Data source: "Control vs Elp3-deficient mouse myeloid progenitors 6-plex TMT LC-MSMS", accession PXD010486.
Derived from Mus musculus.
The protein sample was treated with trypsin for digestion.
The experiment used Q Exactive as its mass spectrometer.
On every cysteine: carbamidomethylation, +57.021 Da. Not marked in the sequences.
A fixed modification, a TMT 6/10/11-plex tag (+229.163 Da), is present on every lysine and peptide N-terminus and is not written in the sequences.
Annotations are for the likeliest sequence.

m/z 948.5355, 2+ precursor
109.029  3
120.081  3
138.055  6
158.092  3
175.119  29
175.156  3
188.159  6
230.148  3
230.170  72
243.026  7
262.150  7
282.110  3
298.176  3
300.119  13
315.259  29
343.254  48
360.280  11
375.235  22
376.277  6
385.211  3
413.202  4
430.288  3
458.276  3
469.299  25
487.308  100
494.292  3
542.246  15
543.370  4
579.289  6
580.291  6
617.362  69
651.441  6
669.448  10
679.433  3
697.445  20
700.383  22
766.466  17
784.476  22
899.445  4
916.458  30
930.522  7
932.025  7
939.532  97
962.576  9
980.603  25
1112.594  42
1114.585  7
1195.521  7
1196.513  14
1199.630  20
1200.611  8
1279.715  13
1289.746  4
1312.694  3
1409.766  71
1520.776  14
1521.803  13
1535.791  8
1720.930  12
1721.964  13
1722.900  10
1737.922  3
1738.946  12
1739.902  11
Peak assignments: none made
Top candidate: unknown
Observed mass: 1895.056 Da